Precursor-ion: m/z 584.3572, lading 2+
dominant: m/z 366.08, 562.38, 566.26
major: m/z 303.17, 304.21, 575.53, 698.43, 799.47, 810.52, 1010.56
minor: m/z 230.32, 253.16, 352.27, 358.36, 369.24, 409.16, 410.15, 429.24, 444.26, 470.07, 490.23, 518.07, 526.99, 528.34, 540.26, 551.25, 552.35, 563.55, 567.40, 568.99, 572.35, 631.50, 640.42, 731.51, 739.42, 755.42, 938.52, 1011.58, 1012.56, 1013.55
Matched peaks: {"y3-NH3": 352.27, "b1": 358.36, "y3": 369.24, "b2": 429.24, "b3": 528.34, "precursor-H2O(2+)": 575.53, "y5": 640.42, "b4": 698.43, "y6": 739.42, "b5": 799.47, "y7": 810.52}
Call: [+229.1629]-QAVK[+42.0106]TPPR (very strong, 99%)
Monoisotopic mass: 1166.6974 Da
Error: +2.1 ppm
Share of listed intensity explained: 30%
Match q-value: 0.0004
Source protein: Bromodomain-containing protein 8 (BRD8, Q9H0E9)
Order not shown by the fragments: P6-R8

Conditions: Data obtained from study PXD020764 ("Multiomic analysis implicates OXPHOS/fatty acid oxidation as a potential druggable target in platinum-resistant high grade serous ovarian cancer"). The material is from Homo sapiens. The protein sample was treated with trypsin for digestion. For these measurements the instrument was Orbitrap Fusion and fragmentation was done by CID. Fragment m/z values are accurate only to about 0.5.